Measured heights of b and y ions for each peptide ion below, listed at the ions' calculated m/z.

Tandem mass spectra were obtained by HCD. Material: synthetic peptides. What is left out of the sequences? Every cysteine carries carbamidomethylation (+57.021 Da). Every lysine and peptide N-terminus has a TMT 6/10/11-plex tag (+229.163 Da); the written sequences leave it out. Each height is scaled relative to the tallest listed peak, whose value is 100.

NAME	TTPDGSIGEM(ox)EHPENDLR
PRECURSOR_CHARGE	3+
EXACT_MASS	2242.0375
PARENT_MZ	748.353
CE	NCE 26
Peak	m/z (Th)	abundance	annotation
1	175.119	7	y1
2	288.203	100	y2
3	432.266	4	b2
4	440.717	7	y7++
5	578.756	4	y9++
6	644.345	9	b4
7	671.788	9	y11++
8	728.330	3	y12++
9	743.368	46	y6
10	750.846	35	b12++
11	788.399	5	b6
12	800.357	11	y14++
13	880.427	4	y7
14	901.483	8	b7
15	906.397	5	y16++
16	978.428	92	b16++
17	1009.470	3	y8
18	1034.970	3	b17++
19	1087.547	3	b9
20	1363.625	3	b11
END

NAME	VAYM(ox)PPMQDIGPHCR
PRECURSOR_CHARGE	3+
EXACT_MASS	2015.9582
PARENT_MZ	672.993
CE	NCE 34
Peak	m/z (Th)	abundance	annotation
1	175.119	12	y1
2	236.608	4	y3++
3	285.134	11	y4++
4	313.645	14	y5++
5	329.239	12	b1
6	335.150	12	y2
7	370.187	10	y6++
8	400.276	30	b2
9	427.701	2	y7++
10	472.209	8	y3
11	491.730	2	y8++
12	557.250	1	y9++
13	563.339	100	b3
14	569.261	33	y4
15	605.776	11	y10++
16	626.283	48	y5
17	654.303	62	y11++
18	710.374	87	b4
19	739.367	29	y6
20	854.394	19	y7
21	982.452	16	y8
22	1035.521	3	b7
23	1113.493	8	y9
24	1210.546	12	y10
25	1307.598	5	y11
END

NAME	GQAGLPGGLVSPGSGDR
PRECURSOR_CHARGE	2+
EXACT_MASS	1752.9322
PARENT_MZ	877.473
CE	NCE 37
Peak	m/z (Th)	abundance	annotation
1	175.119	49	y1
2	287.192	23	b1
3	290.146	2	y2
4	347.167	4	y3
5	415.250	41	b2
6	434.199	3	y4
7	486.287	30	b3
8	491.221	3	y5
9	543.309	100	b4
10	588.274	29	y6
11	656.393	78	b5
12	675.306	17	y7
13	753.446	2	b6
14	774.374	7	y8
15	810.467	4	b7
16	867.489	17	b8
17	887.458	3	y9
18	944.480	5	y10
19	980.573	18	b9
20	1001.501	8	y11
21	1079.641	10	b10
22	1098.554	77	y12
23	1166.673	7	b11
24	1211.638	5	y13
25	1268.659	15	y14
26	1339.696	12	y15
27	1467.755	3	y16
28	1579.828	6	b16
END

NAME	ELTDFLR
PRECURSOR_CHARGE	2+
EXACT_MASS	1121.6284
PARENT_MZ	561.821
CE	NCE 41
Peak	m/z (Th)	abundance	annotation
1	175.119	53	y1
2	288.203	4	y2
3	359.213	22	b1
4	435.271	56	y3
5	472.297	13	b2
6	550.298	4	y4
7	573.345	8	b3
8	651.346	4	y5
9	688.371	100	b4
10	764.430	13	y6
11	835.440	20	b5
END